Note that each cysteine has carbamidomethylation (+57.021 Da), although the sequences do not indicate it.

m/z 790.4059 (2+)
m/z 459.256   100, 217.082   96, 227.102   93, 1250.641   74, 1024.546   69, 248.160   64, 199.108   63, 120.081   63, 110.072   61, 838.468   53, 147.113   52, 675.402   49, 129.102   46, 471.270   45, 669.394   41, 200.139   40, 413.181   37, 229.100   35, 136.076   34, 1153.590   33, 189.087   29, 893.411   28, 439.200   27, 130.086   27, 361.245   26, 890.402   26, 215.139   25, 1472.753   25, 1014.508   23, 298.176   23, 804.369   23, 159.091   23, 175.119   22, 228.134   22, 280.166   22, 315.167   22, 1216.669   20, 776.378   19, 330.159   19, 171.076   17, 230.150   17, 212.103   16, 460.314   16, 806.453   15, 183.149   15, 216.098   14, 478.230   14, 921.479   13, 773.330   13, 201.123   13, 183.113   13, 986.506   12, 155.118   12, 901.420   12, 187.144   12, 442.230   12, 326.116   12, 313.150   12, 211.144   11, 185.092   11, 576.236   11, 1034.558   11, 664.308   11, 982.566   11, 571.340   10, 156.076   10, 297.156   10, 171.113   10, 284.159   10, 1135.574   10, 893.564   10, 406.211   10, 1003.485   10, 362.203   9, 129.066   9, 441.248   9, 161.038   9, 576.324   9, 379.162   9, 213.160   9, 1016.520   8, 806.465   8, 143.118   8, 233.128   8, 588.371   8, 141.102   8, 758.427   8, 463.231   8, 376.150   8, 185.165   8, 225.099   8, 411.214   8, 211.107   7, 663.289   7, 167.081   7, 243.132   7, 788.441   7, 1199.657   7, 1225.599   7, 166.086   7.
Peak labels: y1 +K = 147.113, y2 +T = 248.160, y3 +I = 361.245, y4 +V = 460.314, y5 +Q = 588.371, y6 +S = 675.402, y7 +Y = 838.468, y8 +W = 1024.546, y9 +E = 1153.590, y10 +P = 1250.641, b2 +TD = 217.082, y1-H2O = 129.102, y1-NH3 = 130.086, y2-H2O = 230.150, y5-NH3 = 571.340, y9-H2O = 1135.574, a2 = 189.087, SQV-H2O internal = 297.156, SQV internal = 315.167, YSQ internal = 379.162, PEW internal = 413.181, YSQV internal = 478.230, immonium Y = 136.076, immonium W = 159.091
Peptide: TDLPEWYSQVITK
Chance of being right: 0.99
Molecular formula: C73H110N16O23
Theoretical neutral mass: 1578.7930 Da
Share of listed intensity explained: 37%
Residues whose order the peaks leave open: T1-D2

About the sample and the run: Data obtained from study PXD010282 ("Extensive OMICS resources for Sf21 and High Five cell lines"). Organisms in this study: Spodoptera frugiperda and Trichoplusia ni. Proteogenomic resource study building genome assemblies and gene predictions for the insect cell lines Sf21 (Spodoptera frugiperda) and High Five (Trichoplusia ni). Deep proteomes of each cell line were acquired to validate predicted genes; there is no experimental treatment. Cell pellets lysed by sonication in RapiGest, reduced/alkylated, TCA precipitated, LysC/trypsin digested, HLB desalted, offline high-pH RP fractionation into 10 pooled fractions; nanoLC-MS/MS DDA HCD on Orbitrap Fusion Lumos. Conditions of this sample: strain: Sf21; material: cells; extract: tryptic peptides, high pH reversed-phase prefractionated; method: MaxQuant Andromeda peak list, HCD FTMS. Protein cleavage by trypsin. Fragment m/z values are singly charged equivalents where a charge could be assigned, and as recorded otherwise.